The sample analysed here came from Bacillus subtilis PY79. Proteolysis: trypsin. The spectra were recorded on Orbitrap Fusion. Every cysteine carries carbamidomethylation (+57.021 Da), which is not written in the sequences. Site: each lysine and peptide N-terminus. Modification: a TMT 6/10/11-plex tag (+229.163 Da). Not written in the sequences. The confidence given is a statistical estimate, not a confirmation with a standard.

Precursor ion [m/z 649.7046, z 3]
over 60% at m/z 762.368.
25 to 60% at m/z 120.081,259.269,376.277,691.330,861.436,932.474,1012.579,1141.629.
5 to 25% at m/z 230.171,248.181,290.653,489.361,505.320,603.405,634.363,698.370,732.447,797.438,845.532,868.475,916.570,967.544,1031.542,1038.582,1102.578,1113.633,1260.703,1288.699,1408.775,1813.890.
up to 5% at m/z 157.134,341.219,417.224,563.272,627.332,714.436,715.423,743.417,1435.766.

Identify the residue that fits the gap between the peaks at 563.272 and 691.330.
They sit 128.058 apart, and that matches glutamine (Q) (residue mass 128.059).

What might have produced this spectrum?
GM[Oxidation]EQAVAVAIENLK
Confidence in the match: confident
Other possibilities: n/a

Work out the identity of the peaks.
m/z 376.277: y1
m/z 489.361: y2
m/z 603.405: y3
m/z 732.447: y4
m/z 845.532: y5
m/z 916.570: y6
m/z 563.272: b3
m/z 691.330: b4
m/z 762.368: b5
m/z 861.436: b6
m/z 932.474: b7
m/z 1031.542: b8
m/z 1102.578: b9
m/z 714.436: y4-H2O
m/z 715.423: y4-NH3
m/z 627.332: b4-CH4SO
m/z 698.370: b5-CH4SO
m/z 797.438: b6-CH4SO
m/z 868.475: b7-CH4SO
m/z 967.544: b8-CH4SO
m/z 1038.582: b9-CH4SO
m/z 341.219: internal-AVAV
m/z 230.171: intact tag

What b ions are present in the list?
b3, b4, b5, b6, b7, b8 and b9.